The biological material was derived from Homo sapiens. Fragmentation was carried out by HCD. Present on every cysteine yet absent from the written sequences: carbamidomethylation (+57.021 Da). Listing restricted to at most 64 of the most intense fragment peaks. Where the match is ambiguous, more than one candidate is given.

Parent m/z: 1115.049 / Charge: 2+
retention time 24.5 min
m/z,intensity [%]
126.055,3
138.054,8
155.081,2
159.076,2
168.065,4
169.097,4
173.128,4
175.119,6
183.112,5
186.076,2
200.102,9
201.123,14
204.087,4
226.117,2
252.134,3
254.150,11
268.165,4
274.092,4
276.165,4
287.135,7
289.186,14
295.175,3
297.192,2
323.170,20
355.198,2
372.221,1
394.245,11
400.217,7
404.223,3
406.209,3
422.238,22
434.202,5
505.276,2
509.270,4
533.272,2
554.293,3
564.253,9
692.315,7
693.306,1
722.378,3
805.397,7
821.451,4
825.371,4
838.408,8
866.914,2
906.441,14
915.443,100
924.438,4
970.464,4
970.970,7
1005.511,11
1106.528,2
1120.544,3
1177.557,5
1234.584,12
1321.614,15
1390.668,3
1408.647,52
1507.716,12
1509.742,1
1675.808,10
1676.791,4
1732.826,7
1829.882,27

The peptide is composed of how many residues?
Residues: 22.

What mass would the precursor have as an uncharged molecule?
Using (m/z − 1.00728) × 2, the mass is 2228.083 Da.

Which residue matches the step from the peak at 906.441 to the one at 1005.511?
The spacing of 99.070 matches valine (V), whose residue mass is 99.068.

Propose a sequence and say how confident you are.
{"LSAQPGPAVSSGGDVTLQCQTR": "99%"}

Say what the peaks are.
175.119 y(1), 276.165 y(2), 404.223 y(3), 564.253 y(4), 692.315 y(5), 805.397 y(6), 906.441 y(7), 1005.511 y(8), 1120.544 y(9), 1177.557 y(10), 1234.584 y(11), 1321.614 y(12), 1408.647 y(13), 1507.716 y(14), 1675.808 y(16), 838.408 y(16)²⁺, 1732.826 y(17), 866.914 y(17)²⁺, 1829.882 y(18), 915.443 y(18)²⁺, 201.123 b(2), 400.217 b(4), 554.293 b(6), 722.378 b(8), 821.451 b(9), 970.464 y(19)-H2O²⁺, 970.970 y(19)-NH3²⁺, 183.112 b(2)-H2O, 254.150 b(3)-H2O, 173.128 a(2), 372.221 a(4), 1106.528 p-NH3²⁺, 155.081 internal PG, 159.076 internal SA, 169.097 internal PA, 200.102 internal AQ, 226.117 internal QP, 252.134 internal PGP, 268.165 internal PAV, 287.135 internal SAQ, 323.170 internal PGPA, 355.198 internal PAVS, 422.238 internal PGPAV, 509.270 internal PGPAVS